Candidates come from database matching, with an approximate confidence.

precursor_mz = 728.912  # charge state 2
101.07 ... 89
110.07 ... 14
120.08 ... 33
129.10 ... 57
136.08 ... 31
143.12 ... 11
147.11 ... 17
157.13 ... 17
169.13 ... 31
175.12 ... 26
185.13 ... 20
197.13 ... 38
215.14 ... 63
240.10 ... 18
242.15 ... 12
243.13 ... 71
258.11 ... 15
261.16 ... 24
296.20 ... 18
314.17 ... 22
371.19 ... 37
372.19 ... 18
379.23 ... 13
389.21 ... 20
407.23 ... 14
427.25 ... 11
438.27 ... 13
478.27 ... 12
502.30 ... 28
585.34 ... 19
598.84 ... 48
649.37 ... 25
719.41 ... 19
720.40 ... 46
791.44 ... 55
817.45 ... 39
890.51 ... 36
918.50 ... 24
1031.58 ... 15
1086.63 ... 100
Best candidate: LEQPVVAAFLQNK, 99%
Mods: none
Formula: C67H109N17O19
Monoisotopic mass: 1455.8086 Da
Backbone bonds with an ion: 10 of 12
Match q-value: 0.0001
Measured neutral mass: 1455.809 Da
Fragment ions:
- y_1, 147.11
- y_2, 261.16
- y_3, 389.21
- y_4, 502.30
- y_5, 649.37
- y_6, 720.40
- y_7, 791.44
- y_8, 890.51
- y_10, 1086.63
- b_2, 243.13
- b_3, 371.19
- y_1-H2O, 129.10
- y_3-NH3, 372.19
- b_7-H2O, 719.41
- a_2, 215.14
- int(PV-CO), 169.13
- int(PV), 197.13
- int(EQ-H2O), 240.10
- int(LQ), 242.15
- int(EQ), 258.11
- int(PVV), 296.20
- int(PVVAA), 438.27
- int(PVVAAF), 585.34
- imm. Q, 101.07
- imm. F, 120.08

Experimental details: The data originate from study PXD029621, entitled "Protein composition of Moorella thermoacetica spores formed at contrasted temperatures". The material is from Moorella thermoacetica ATCC 39073. The sample was digested using trypsin. Acquisition: HCD on Exactive Plus.